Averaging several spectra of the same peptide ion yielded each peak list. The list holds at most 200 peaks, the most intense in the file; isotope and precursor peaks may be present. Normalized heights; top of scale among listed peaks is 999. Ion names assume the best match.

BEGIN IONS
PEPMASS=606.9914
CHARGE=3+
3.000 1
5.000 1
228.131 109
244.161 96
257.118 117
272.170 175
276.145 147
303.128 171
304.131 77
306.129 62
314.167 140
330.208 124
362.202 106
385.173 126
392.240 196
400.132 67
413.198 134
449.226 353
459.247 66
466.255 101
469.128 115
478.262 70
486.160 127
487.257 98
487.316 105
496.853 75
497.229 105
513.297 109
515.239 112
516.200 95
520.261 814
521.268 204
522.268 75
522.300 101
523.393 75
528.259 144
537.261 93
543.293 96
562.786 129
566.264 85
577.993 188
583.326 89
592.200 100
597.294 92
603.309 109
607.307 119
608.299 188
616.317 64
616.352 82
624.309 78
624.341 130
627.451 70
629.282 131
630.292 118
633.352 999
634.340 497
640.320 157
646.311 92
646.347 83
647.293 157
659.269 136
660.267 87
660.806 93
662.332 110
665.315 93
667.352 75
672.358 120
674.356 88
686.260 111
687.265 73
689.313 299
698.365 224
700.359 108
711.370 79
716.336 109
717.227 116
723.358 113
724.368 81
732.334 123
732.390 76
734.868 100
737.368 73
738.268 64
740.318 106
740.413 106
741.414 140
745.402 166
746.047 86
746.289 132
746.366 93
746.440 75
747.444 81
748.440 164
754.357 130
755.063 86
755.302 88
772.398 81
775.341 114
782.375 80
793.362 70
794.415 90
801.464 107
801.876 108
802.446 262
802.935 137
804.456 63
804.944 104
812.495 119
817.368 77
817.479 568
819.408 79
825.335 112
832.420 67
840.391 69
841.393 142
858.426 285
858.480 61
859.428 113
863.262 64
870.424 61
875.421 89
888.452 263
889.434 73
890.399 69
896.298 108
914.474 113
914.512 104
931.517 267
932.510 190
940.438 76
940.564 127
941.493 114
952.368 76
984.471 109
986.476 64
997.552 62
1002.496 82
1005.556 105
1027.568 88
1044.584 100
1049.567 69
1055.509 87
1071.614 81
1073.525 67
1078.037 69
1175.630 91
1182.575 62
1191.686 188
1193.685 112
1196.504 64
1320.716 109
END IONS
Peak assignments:
m/z 362.20: y3 +QSK
m/z 449.23: y4 +S
m/z 520.26: y5 +A
m/z 633.35: y6 +I
m/z 746.44: y7 +L
m/z 817.48: y8 +A
m/z 931.52: y9 +N
m/z 466.26: y9++
m/z 1044.58: y10 +I
m/z 1191.69: y11 +F
m/z 1320.72: y12 +E
m/z 802.45: y15++ +SPV
m/z 303.13: b3 +SQS
m/z 775.34: b7
m/z 888.45: b8 +I
m/z 1002.50: b9 +N
m/z 1073.53: b10 +A
m/z 616.35: y6-NH3
m/z 914.51: y9-NH3
m/z 1027.57: y10-NH3
m/z 870.42: b8-H2O
m/z 984.47: b9-H2O
m/z 1055.51: b10-H2O
m/z 413.20: int SPVE
m/z 700.36: int PVEFIN
m/z 304.13: b3 isotope
m/z 521.27: y5 isotope
m/z 522.27: y5 2nd isotope
m/z 802.94: y15++ isotope
m/z 932.51: y9 isotope
Putative peptide: SQSPVEFINALIASQSK
Certainty: secure
PTMs: none
Molecular formula: C80H131N21O27
Theoretical neutral mass: 1817.9523 Da
Backbone bonds with an ion: 12 of 16

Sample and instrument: Material from Zea mays was analysed. MS/MS fragmentation: CID.